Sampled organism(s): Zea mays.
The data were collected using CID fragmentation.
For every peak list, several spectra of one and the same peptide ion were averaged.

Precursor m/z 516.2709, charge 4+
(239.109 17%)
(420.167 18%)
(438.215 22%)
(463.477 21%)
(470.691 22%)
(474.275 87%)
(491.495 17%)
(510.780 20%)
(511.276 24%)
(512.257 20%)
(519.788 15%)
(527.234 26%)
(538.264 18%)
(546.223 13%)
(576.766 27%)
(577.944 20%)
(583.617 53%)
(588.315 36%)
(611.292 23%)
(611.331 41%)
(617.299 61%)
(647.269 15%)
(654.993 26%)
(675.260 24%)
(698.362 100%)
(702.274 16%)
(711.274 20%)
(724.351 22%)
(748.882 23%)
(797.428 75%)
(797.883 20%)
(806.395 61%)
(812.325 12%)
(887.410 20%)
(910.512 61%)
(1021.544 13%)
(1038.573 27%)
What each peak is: [(474.275, "y3 +WLR"), (611.331, "y4 +H"), (698.362, "y5 +S"), (797.428, "y6 +V"), (910.512, "y7 +L"), (1038.573, "y8 +Q"), (519.788, "y8(2+)"), (588.315, "y9(2+) +H"), (748.882, "y12(2+) +TGY"), (806.395, "y13(2+) +D"), (583.617, "y14(3+) +H"), (617.299, "y15(3+) +T"), (654.993, "y16(3+) +L"), (491.495, "y16(4+)"), (724.351, "b7"), (887.410, "b8 +Y"), (576.766, "b10(2+) +HQ"), (1021.544, "y8-NH3"), (510.780, "y8-H2O(2+)"), (511.276, "y8-NH3(2+)"), (797.883, "y13-NH3(2+)"), (239.109, "TH internal")]
Peptide candidates:
1. VLTHDTGYHQLVSHWLR, 0.99